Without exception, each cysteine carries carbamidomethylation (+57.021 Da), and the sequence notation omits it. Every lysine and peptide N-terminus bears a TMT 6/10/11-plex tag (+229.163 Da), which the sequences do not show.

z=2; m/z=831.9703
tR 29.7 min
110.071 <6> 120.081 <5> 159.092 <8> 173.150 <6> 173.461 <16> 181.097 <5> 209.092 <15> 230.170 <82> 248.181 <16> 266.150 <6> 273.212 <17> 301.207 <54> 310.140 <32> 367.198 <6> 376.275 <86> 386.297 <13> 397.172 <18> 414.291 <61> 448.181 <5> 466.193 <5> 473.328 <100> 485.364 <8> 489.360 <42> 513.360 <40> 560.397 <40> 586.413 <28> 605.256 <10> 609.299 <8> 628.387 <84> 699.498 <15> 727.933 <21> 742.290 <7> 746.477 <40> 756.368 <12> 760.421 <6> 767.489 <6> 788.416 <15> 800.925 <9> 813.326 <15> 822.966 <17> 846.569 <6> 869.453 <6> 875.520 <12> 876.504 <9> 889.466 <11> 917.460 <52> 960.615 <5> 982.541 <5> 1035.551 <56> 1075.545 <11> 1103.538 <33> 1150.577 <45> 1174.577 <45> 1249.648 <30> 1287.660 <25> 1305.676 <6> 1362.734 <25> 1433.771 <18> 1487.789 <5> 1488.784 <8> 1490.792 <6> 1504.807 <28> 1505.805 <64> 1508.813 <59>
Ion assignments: y1 +K 376.275 | y2 +L 489.360 | y3 +A 560.397 | y4 +W 746.477 | y5 +E 875.520 | y6 +C 1035.551 | y7 +D 1150.577 | y8 +V 1249.648 | y9 +L 1362.734 | b1 +A 301.207 | b2 +L 414.291 | b3 +V 513.360 | b4 +D 628.387 | b5 +C 788.416 | b6 +E 917.460 | b7 +W 1103.538 | b8 +A 1174.577 | b9 +L 1287.660 | a1 273.212 | a2 386.297 | a3 485.364 | a5 760.421 | a6 889.466 | a7 1075.545 | prec-H2O++ 822.966 | imm. W 159.092 | whole tag 230.170
Plausible peptides:
- ALVDCEWALK (prob. 0.99)
PTMs: only the fixed ones
Chemical formula: C70[13C]8H125N15[15N]2O20S
Precursor mass error: +2.6 ppm
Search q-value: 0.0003
Measured neutral mass: 1661.926 Da

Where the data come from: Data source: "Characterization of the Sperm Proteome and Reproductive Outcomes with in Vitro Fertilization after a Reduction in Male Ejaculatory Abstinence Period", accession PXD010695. The sample was obtained from Homo sapiens. Experimental condition: material: sperm from semen; clinical group: normal. The proteins had been digested by trypsin. Data were collected with HCD fragmentation on Orbitrap Fusion.